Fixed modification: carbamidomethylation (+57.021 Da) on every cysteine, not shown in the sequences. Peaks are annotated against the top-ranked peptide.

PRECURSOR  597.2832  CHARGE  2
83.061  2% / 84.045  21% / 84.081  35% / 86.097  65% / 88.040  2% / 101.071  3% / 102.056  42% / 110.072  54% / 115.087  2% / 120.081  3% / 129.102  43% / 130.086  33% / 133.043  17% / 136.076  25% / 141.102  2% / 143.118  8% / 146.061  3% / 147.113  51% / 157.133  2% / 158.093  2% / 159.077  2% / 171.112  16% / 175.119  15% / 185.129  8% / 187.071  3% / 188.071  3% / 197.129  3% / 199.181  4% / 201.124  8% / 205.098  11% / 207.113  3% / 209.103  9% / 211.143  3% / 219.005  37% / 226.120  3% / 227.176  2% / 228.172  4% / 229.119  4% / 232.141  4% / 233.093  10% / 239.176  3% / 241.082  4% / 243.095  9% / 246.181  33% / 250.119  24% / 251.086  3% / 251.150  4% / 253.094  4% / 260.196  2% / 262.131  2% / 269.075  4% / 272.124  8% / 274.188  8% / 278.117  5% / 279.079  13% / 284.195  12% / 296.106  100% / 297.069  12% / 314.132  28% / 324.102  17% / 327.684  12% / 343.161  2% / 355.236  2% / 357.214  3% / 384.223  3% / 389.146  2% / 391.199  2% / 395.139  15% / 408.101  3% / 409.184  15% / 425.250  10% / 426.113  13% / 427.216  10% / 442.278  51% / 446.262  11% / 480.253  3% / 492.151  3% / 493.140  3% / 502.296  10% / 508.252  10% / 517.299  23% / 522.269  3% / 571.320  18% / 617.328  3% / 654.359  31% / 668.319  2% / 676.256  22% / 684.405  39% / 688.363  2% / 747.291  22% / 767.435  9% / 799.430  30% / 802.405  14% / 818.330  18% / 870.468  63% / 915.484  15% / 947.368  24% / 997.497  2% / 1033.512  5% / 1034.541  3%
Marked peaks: y1 (175.12), y2 (232.14), y4 (442.28), y5 (571.32), y6 (684.41), y7 (799.43), y8 (870.47), b2 (324.10), b3 (395.14), y1-NH3 (158.09), y4-NH3 (425.25), b4-H2O (492.15), a1 (133.04), a2 (296.11), imm. E-H2O (84.05), imm. L/I (86.10), imm. D (88.04), imm. E (102.06), imm. Y (136.08)
Best hit: CYADLEPIGR
Probability: 99%
Mods: only the fixed ones; Theoretical neutral mass: 1192.5547 Da; Error: -2.4 ppm; Intensity explained: 39%; Organism: Drosophila melanogaster; Stretches of unproven order: C1-Y2, P7-I8
Probable second peptide in the scan: NYLNADVEVR, charge 2, m/z 596.80; its peaks: y2 (274.19), b3 (391.20), y4 (502.30), y5 (617.33), y6 (688.36), y7 (802.41), y8 (915.48)

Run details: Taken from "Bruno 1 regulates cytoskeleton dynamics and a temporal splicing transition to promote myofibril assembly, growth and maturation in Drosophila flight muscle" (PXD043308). Organism(s): Drosophila melanogaster. Conditions of this sample: material: flight muscle. The proteins underwent trypsin digestion. Data were collected with HCD fragmentation on Q Exactive HF.